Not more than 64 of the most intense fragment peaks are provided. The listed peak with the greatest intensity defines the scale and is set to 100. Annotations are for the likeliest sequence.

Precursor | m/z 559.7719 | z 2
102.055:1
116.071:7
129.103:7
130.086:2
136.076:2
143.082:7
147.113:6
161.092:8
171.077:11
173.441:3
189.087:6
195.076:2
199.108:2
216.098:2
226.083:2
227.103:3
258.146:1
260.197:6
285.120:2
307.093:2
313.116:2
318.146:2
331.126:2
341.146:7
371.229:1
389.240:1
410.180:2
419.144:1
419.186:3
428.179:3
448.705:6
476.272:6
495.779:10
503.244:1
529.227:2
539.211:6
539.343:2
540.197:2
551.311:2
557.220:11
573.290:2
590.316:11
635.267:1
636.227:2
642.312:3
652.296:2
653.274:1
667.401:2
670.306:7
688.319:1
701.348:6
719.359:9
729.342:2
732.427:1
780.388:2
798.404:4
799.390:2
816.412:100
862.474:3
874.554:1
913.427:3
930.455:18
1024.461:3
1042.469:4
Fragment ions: 147.113 (y_1 +K) | 260.197 (y_2 +L) | 389.240 (y_3 +E) | 476.272 (y_4 +S) | 590.316 (y_5 +N) | 719.359 (y_6 +E) | 816.412 (y_7 +P) | 930.455 (y_8 +N) | 189.087 (b_2 +ST) | 529.227 (b_5 +NPE) | 129.103 (y_1-18) | 130.086 (y_1-17) | 371.229 (y_3-18) | 573.290 (y_5-17) | 701.348 (y_6-18) | 798.404 (y_7-18) | 799.390 (y_7-17) | 913.427 (y_8-17) | 171.077 (b_2-18) | 285.120 (b_3-18) | 161.092 (a_2) | 199.108 (int(PE-28)) | 216.098 (int(TN)) | 227.103 (int(PE)) | 313.116 (int(ENS-18)) | 331.126 (int(ENS)) | 341.146 (int(NPE)) | 428.179 (int(PENS)) | 557.220 (int(PENSE)) | 670.306 (int(PENSEL)) | 102.055 (imm E)
Interpretation: STNPENSELK, almost certain, 99%
Modified residues: none
Theoretical neutral mass: 1117.5251 Da
Cleavages seen: 8 of 9
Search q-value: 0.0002
Source protein: Transcription factor GATA-6 (GATA6, Q92908)
Organism: Homo sapiens
Measured neutral mass: 1117.529 Da
Stretches of unproven order: S1-T2

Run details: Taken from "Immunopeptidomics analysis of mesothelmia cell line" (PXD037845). Species of origin: Homo sapiens. Data were acquired on peptides that had not been treated with a protease. The mass spectrometer used for acquisition was Orbitrap Fusion.